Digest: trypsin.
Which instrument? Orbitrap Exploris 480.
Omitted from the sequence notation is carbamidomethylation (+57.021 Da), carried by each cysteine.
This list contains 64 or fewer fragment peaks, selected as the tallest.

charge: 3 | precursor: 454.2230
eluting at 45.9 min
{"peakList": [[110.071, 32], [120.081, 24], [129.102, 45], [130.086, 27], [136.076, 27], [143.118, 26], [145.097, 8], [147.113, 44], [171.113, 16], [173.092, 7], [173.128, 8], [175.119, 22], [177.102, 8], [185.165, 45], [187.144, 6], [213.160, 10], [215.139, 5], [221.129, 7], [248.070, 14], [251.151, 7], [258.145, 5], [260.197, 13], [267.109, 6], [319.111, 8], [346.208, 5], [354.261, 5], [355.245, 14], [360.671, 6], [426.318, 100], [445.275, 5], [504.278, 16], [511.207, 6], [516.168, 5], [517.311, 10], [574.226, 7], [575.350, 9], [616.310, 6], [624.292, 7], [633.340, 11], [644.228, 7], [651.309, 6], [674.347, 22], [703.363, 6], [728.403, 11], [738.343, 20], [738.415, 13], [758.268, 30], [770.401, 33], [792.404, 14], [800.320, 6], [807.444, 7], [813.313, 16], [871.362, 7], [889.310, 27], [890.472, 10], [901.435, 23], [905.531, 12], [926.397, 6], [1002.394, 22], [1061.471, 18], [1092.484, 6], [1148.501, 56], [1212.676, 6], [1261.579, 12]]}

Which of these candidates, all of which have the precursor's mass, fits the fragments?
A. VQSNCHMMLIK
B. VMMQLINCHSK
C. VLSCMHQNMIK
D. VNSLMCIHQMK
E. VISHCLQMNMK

C: VLSCMHQNMIK. Number of matched b and y ions: 4 for A, 2 for B, 9 for C, 2 for D and 5 for E.

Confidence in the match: almost certain, 99%
Interpreted peaks: {"y1": 147.113, "y2": 260.197, "y5": 633.340, "y6": 770.401, "y7": 901.435, "y8": 1061.471, "y9": 1148.501, "y10": 1261.579, "b2": 213.160, "y1-H2O": 129.102, "y1-NH3": 130.086, "y5-NH3": 616.310, "a2": 185.165, "int(MHQN)": 511.207, "int(SCMH)": 516.168, "imm H": 110.071}